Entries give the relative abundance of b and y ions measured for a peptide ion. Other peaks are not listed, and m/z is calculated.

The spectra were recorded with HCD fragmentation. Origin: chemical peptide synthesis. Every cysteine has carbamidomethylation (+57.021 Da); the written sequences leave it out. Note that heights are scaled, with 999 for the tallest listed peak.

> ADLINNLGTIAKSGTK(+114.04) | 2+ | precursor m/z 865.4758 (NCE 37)
[
	187.071 170 b2
	261.156 490 y1
	300.155 999 b3
	362.203 330 y2
	413.239 150 b4
	419.225 130 y3
	506.257 430 y4
	527.282 60 b5
	634.352 689 y5
	641.325 90 b6
	705.389 729 y6
	818.473 250 y7
	919.521 220 y8
	976.542 539 y9
	1089.626 130 y10
	1203.669 130 y11
	1317.712 170 y12
]

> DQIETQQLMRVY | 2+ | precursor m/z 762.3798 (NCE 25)
[
	182.081 30 y1
	244.093 999 b2
	281.150 110 y2
	357.177 290 b3
	437.251 370 y3
	486.219 160 b4
	519.774 10 y8++
	568.291 310 y4
	587.267 70 b5
	622.309 420 b10++
	640.837 50 y10++
	671.843 50 b11++
	681.375 200 y5
	715.326 40 b6
	809.434 230 y6
	843.384 70 b7
	937.492 210 y7
	956.468 110 b8
	1038.540 450 y8
	1087.509 50 b9
	1167.583 569 y9
	1243.610 140 b10
	1280.667 270 y10
	1342.678 20 b11
]

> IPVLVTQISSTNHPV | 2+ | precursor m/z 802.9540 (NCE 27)
[
	211.144 280 b2
	215.139 679 y2
	310.213 809 b3
	352.198 100 y3
	423.297 470 b4
	466.241 60 y4
	522.365 380 b5
	567.289 70 y5
	623.413 130 b6
	648.351 60 y12++
	654.321 250 y6
	695.888 999 b13++
	741.353 569 y7
	744.414 60 b14++
	746.412 719 y14++
	751.471 230 b7
	854.437 340 y8
	864.555 140 b8
	951.587 60 b9
	982.495 270 y9
	1083.543 919 y10
	1182.611 509 y11
	1295.695 310 y12
	1390.769 190 b13
	1394.764 170 y13
]

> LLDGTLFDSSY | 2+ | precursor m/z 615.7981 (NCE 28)
[
	182.081 999 y1
	227.175 220 b2
	269.113 559 y2
	342.202 60 b3
	356.145 100 y3
	471.172 80 y4
	500.271 160 b5
	613.356 160 b6
	618.241 130 y5
	731.325 20 y6
	760.424 70 b7
	832.372 30 y7
	875.451 120 b8
	962.483 100 b9
]

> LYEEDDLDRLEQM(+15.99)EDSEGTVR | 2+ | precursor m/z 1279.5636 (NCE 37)
[
	175.119 454 y1
	274.187 79 y2
	277.155 148 b2
	375.235 45 y3
	406.197 57 b3
	432.257 431 y4
	561.299 91 y5
	648.331 999 y6
	763.358 159 y7
	783.365 91 y13++
	892.401 114 y8
	897.420 34 y15++
	954.934 45 y16++
	1149.506 68 b9
	1167.495 23 y10
	1262.590 34 b10
	1391.633 136 b11
	1519.691 45 b12
]

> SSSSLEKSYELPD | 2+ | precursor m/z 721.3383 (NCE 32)
[
	175.071 20 b2
	231.098 999 y2
	344.182 50 y3
	462.219 20 b5
	591.262 20 b6
	719.357 20 b7
	806.389 20 b8
	969.452 20 b9
	1098.495 70 b10
	1211.579 70 b11
]

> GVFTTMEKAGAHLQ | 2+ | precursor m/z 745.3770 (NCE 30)
[
	147.076 999 y1
	157.097 160 b2
	260.160 509 y2
	304.166 320 b3
	397.219 380 y3
	405.213 260 b4
	492.750 120 y9++
	525.278 330 y5
	543.274 290 y10++
	593.798 539 y11++
	596.315 320 y6
	615.800 969 b12++
	637.301 130 b6
	667.332 869 y12++
	672.342 310 b13++
	724.410 490 y7
	853.453 629 y8
	965.476 110 b9
	984.493 559 y9
	1085.541 579 y10
	1093.535 270 b11
	1186.589 370 y11
	1230.594 250 b12
	1333.657 110 y12
	1343.678 110 b13
]

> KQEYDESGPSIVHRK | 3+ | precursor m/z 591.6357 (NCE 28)
[
	147.113 70 y1
	220.640 60 y3++
	257.161 70 b2
	270.174 180 y4++
	303.214 160 y2
	326.716 100 y5++
	370.232 10 y6++
	386.203 90 b3
	397.172 30 b6++
	418.759 629 y7++
	440.273 480 y3
	440.688 30 b7++
	447.269 370 y8++
	469.199 30 b8++
	490.785 360 y9++
	517.725 60 b9++
	539.341 699 y4
	549.267 180 b4
	555.307 320 y10++
	561.241 40 b10++
	612.820 150 y11++
	652.425 210 y5
	664.294 190 b5
	694.352 370 y12++
	735.847 50 b13++
	739.457 300 y6
	758.873 769 y13++
	793.336 180 b6
	813.897 290 b14++
	822.902 999 y14++
	836.510 200 y7
	880.368 100 b7
	893.532 120 y8
	937.390 330 b8
	980.564 60 y9
	1109.606 20 y10
	1121.475 110 b10
	1234.559 50 b11
	1333.627 30 b12
]

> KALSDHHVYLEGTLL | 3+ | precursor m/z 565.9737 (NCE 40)
[
	132.102 999 y1
	200.139 80 b2
	245.186 280 y2
	258.145 20 b5++
	313.223 60 b3
	395.204 539 b7++
	400.255 10 b4
	444.738 569 b8++
	515.282 130 b5
	526.270 599 b9++
	582.812 210 b10++
	647.333 120 b11++
	652.341 290 b6
	675.844 110 b12++
	784.409 30 y14++
	789.400 210 b7
	888.469 190 b8
	1051.532 100 b9
	1164.616 20 b10
]

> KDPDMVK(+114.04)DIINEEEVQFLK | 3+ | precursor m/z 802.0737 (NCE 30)
[
	147.113 130 y1
	244.129 400 b2
	260.197 110 y2
	407.265 190 y3
	456.209 100 b4
	464.731 40 b7++
	511.264 30 y8++
	522.245 140 b8++
	535.324 240 y4
	568.285 50 y9++
	578.787 260 b9++
	587.249 170 b5
	624.827 30 y10++
	634.392 180 y5
	635.329 60 b10++
	681.369 30 y11++
	686.318 470 b6
	692.350 50 b11++
	756.872 90 b12++
	763.435 270 y6
	859.952 70 y13++
	885.914 80 b14++
	892.477 430 y7
	909.486 40 y14++
	928.456 130 b7
	935.449 70 b15++
	999.478 50 b16++
	1021.520 460 y8
	1032.520 40 y16++
	1043.483 260 b8
	1073.012 80 b17++
	1081.046 230 y17++
	1135.563 999 y9
	1138.559 60 y18++
	1156.567 240 b9
	1248.647 350 y10
	1269.651 100 b10
	1361.731 60 y11
	1476.758 80 y12
]